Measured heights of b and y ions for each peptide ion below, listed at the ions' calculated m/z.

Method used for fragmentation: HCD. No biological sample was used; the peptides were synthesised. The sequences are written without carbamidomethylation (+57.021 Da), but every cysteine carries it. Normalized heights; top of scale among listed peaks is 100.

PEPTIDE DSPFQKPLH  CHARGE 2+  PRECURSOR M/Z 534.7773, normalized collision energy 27
(156.08,17.27) (y1)
(203.07,4.38) (b2)
(269.16,0.95) (y2)
(300.12,0.78) (b3)
(366.21,6.90) (y3)
(385.22,2.02) (y6²⁺)
(433.75,100.00) (y7²⁺)
(447.19,1.03) (b4)
(477.26,18.82) (y8²⁺)
(494.31,5.76) (y4)
(575.25,1.82) (b5)
(622.37,6.19) (y5)
(703.34,0.48) (b6)
(769.44,6.09) (y6)
(800.39,0.44) (b7)
(866.49,8.72) (y7)
(913.48,4.00) (b8)

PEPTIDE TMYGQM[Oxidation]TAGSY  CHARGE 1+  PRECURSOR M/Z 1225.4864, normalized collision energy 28
(233.10,17.40) (b2)
(396.16,16.03) (b3)
(397.17,14.15) (y4)
(498.22,20.74) (y5)
(581.24,64.11) (b5)
(645.25,77.10) (y6)
(728.27,74.76) (b6)
(773.31,32.47) (y7)
(829.32,42.72) (b7)
(830.33,34.67) (y8)
(900.36,76.46) (b8)
(957.38,31.13) (b9)
(993.40,100.00) (y9)
(1044.41,34.74) (b10)

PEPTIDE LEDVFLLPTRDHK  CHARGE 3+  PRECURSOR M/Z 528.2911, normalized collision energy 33
(147.11,54.83) (y1)
(243.13,59.08) (b2)
(284.17,41.50) (y2)
(358.16,32.69) (b3)
(377.20,10.03) (y6²⁺)
(433.75,14.59) (y7²⁺)
(457.23,7.02) (b4)
(490.29,7.37) (y8²⁺)
(555.30,8.17) (y4)
(563.82,26.81) (y9²⁺)
(604.30,7.79) (b5)
(613.36,13.07) (y10²⁺)
(670.87,42.16) (y11²⁺)
(717.38,11.01) (b6)
(735.39,56.10) (y12²⁺)
(753.40,100.00) (y6)
(866.48,25.93) (y7)
(979.57,14.37) (y8)
(1126.64,5.61) (y9)

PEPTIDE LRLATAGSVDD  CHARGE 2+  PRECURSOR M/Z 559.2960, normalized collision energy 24
(134.04,10.75) (y1)
(249.07,100.00) (y2)
(270.19,6.02) (b2)
(313.70,0.58) (b6²⁺)
(342.21,1.29) (b7²⁺)
(348.14,11.46) (y3)
(383.28,2.00) (b3)
(385.73,14.84) (b8²⁺)
(435.17,2.90) (y4)
(435.26,6.48) (b9²⁺)
(454.31,11.86) (b4)
(492.19,6.05) (y5)
(492.78,36.30) (b10²⁺)
(555.36,13.46) (b5)
(563.23,4.94) (y6)
(626.40,21.74) (b6)
(664.28,4.22) (y7)
(683.42,17.77) (b7)
(735.32,0.59) (y8)
(770.45,49.24) (b8)
(848.40,1.90) (y9)
(869.52,78.81) (b9)
(984.55,6.25) (b10)
(1004.50,0.57) (y10)

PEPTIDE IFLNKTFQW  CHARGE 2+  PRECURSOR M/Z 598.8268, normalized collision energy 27
(205.10,39.23) (y1)
(261.16,96.24) (b2)
(333.16,10.38) (y2)
(359.22,0.26) (b6²⁺)
(374.24,7.78) (b3)
(432.75,0.79) (b7²⁺)
(468.75,4.95) (y7²⁺)
(480.22,2.92) (y3)
(488.29,4.78) (b4)
(496.78,2.57) (b8²⁺)
(542.28,5.68) (y8²⁺)
(581.27,2.82) (y4)
(616.38,2.84) (b5)
(709.37,10.85) (y5)
(717.43,5.39) (b6)
(823.41,39.21) (y6)
(864.50,7.75) (b7)
(936.49,100.00) (y7)
(992.56,20.46) (b8)
(1083.56,24.17) (y8)

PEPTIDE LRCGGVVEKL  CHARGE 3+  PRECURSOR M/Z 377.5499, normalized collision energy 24
(132.10,4.02) (y1)
(215.62,0.92) (b3²⁺)
(244.13,2.26) (b4²⁺)
(244.66,27.39) (y4²⁺)
(260.20,29.61) (y2)
(270.19,3.54) (b2)
(272.64,11.63) (b5²⁺)
(294.19,3.69) (y5²⁺)
(322.17,7.62) (b6²⁺)
(389.24,32.45) (y3)
(430.22,1.45) (b3)
(431.23,1.52) (y8²⁺)
(487.24,5.53) (b4)
(488.31,73.00) (y4)
(500.27,2.44) (b9²⁺)
(509.28,15.69) (y9²⁺)
(544.27,100.00) (b5)
(587.38,6.55) (y5)
(643.33,49.61) (b6)
(742.40,2.25) (b7)
(871.45,2.88) (b8)

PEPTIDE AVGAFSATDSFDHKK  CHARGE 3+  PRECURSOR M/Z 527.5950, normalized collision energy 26
(147.11,1.27) (y1)
(171.11,17.27) (b2)
(206.64,0.18) (y3²⁺)
(228.13,4.13) (b3)
(275.21,1.16) (y2)
(299.17,1.68) (b4)
(337.68,0.11) (y5²⁺)
(381.20,0.53) (y6²⁺)
(412.27,3.23) (y3)
(438.71,0.10) (y7²⁺)
(446.24,0.25) (b5)
(489.24,0.95) (y8²⁺)
(524.76,1.98) (y9²⁺)
(533.27,0.14) (b6)
(568.27,7.31) (y10²⁺)
(604.31,0.07) (b7)
(641.81,16.14) (y11²⁺)
(674.36,0.80) (y5)
(677.33,4.37) (y12²⁺)
(705.84,100.00) (y13²⁺)
(755.37,2.27) (y14²⁺)
(761.39,2.72) (y6)
(876.42,2.01) (y7)
(977.47,3.94) (y8)
(1048.51,2.01) (y9)
(1135.54,2.13) (y10)
(1282.61,0.29) (y11)

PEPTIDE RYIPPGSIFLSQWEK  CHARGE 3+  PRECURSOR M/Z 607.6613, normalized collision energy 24
(147.11,10.22) (y1)
(265.66,6.24) (b4²⁺)
(276.16,5.25) (y2)
(314.18,2.74) (b5²⁺)
(320.17,0.70) (b2)
(339.17,3.01) (y5²⁺)
(342.70,2.33) (b6²⁺)
(386.21,15.59) (b7²⁺)
(395.71,6.44) (y6²⁺)
(433.26,37.87) (b3)
(442.75,18.98) (b8²⁺)
(462.23,11.76) (y3)
(469.24,28.30) (y7²⁺)
(516.29,31.76) (b9²⁺)
(525.78,6.56) (y8²⁺)
(530.31,1.86) (b4)
(572.83,20.20) (b10²⁺)
(590.29,15.20) (y4)
(616.35,9.18) (b11²⁺)
(646.34,0.78) (y11²⁺)
(677.33,100.00) (y5)
(680.37,2.38) (b12²⁺)
(684.38,13.48) (b6)
(694.86,9.79) (y12²⁺)
(771.41,70.46) (b7)
(773.41,7.36) (b13²⁺)
(790.41,71.09) (y6)
(837.94,5.07) (b14²⁺)
(884.50,70.46) (b8)
(937.48,77.98) (y7)
(1031.57,19.02) (b9)
(1050.56,5.77) (y8)
(1137.59,0.93) (y9)
(1144.65,0.82) (b10)
(1194.62,3.10) (y10)
(1291.67,1.40) (y11)
(1359.74,1.08) (b12)

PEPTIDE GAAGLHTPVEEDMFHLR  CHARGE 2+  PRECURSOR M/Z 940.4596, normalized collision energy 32
(129.07,0.59) (b2)
(175.12,5.36) (y1)
(200.10,1.17) (b3)
(257.12,7.16) (b4)
(288.20,2.43) (y2)
(370.21,3.12) (b5)
(425.26,4.04) (y3)
(507.27,20.43) (b6)
(538.75,0.32) (y8²⁺)
(572.33,2.71) (y4)
(608.32,22.99) (b7)
(636.81,2.40) (y10²⁺)
(687.33,2.32) (y11²⁺)
(703.37,21.83) (y5)
(755.86,5.31) (y12²⁺)
(796.86,0.41) (b15²⁺)
(804.44,1.10) (b9)
(812.40,0.77) (y13²⁺)
(818.40,4.78) (y6)
(840.91,1.26) (y14²⁺)
(853.40,0.35) (b16²⁺)
(876.43,2.35) (y15²⁺)
(911.95,0.50) (y16²⁺)
(933.48,0.89) (b10)
(947.44,6.09) (y7)
(1062.52,0.77) (b11)
(1076.48,5.90) (y8)
(1175.55,4.23) (y9)
(1177.55,1.99) (b12)
(1272.60,100.00) (y10)
(1308.59,1.01) (b13)
(1373.65,28.78) (y11)
(1455.66,1.21) (b14)
(1510.71,13.81) (y12)
(1592.72,0.68) (b15)
(1623.79,0.48) (y13)
(1680.82,0.30) (y14)
(1705.80,0.53) (b16)

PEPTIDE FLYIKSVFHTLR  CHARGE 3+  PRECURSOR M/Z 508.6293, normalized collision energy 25
(175.12,2.27) (y1)
(261.16,20.32) (b2)
(263.66,5.28) (y4²⁺)
(288.20,1.05) (y2)
(337.19,3.09) (y5²⁺)
(386.73,0.34) (y6²⁺)
(389.25,7.53) (y3)
(424.22,4.98) (b3)
(430.24,4.42) (y7²⁺)
(494.29,25.56) (y8²⁺)
(499.79,1.28) (b8²⁺)
(526.31,8.34) (y4)
(537.31,0.52) (b4)
(550.83,20.36) (y9²⁺)
(568.32,2.08) (b9²⁺)
(632.36,100.00) (y10²⁺)
(673.38,5.67) (y5)
(675.38,1.07) (b11²⁺)
(688.91,15.50) (y11²⁺)
(772.45,2.66) (y6)
(851.50,1.41) (b7)
(859.48,10.61) (y7)
(987.57,5.11) (y8)
(998.57,2.01) (b8)

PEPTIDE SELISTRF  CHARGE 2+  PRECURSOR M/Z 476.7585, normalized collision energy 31
(166.09,3.46) (y1)
(217.08,93.51) (b2)
(322.19,2.02) (y2)
(330.17,22.92) (b3)
(423.24,7.43) (y3)
(443.25,0.77) (b4)
(510.27,100.00) (y4)
(623.35,78.71) (y5)
(736.44,75.49) (y6)
(787.43,1.51) (b7)
(865.48,1.70) (y7)